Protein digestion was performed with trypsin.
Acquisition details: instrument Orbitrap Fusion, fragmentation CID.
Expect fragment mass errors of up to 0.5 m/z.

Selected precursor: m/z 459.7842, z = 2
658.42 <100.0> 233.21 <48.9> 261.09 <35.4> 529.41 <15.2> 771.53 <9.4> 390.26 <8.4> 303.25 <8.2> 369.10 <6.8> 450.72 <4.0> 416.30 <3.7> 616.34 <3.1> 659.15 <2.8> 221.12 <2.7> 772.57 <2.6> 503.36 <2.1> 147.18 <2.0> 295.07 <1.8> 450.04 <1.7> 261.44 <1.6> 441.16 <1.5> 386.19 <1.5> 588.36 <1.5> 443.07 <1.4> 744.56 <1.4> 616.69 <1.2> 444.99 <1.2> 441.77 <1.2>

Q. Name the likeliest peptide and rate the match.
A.
* FLELLGVK	0.99

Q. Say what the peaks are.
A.
y1	147.18
a2	233.21
b2	261.09
y3	303.25
b3	390.26
y4	416.30
precursor-H2O^2	450.72
b4	503.36
y5	529.41
b5	616.34
y6	658.42
y7	771.53

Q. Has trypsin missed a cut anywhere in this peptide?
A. Missed cleavages: none.

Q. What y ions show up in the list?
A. y1, y3, y4, y5, y6 and y7.

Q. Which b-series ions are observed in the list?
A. b2, b3, b4 and b5.

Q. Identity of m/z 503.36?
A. m/z 503.36 is due to b4, that is, the first 4 residues (FLEL), charge 1+.